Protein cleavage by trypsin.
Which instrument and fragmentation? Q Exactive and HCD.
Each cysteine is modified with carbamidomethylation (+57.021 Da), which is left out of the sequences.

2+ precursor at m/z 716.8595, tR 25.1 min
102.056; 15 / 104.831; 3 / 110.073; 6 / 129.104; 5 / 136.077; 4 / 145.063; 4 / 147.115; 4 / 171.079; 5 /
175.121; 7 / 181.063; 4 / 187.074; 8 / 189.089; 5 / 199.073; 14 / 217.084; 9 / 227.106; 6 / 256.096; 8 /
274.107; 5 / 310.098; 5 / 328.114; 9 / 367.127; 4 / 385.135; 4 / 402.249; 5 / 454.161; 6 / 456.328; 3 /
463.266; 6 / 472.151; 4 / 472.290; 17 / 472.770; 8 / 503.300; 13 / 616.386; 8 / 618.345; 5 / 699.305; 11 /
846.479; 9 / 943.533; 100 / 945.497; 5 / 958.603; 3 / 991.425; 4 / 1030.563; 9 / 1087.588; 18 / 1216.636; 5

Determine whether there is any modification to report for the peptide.
None to report.

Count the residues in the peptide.
The peptide is 13 residues long.

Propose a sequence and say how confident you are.
ESEGSPETLTNLR
Confidence: 99%

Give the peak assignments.
| m/z | ion |
|---|---|
| 943.533 | y8 |
| 1087.588 | y10 |
| 102.056 | a1 |
| 199.073 | b2-H2O |
| 503.300 | y4 |
| 217.084 | b2 |
| 1030.563 | y9 |
| 846.479 | y7 |
| 616.386 | y5 |
| 187.074 | int(EG) |
| 256.096 | int(SEG-H2O) |
| 175.121 | y1 |
| 227.106 | int(PE) |
| 463.266 | y8-H2O^2 |
| 189.089 | a2 |
| 274.107 | int(SEG) |
| 1216.636 | y11 |
| 402.249 | y3 |
| 145.063 | int(GS) |

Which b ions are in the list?
b2.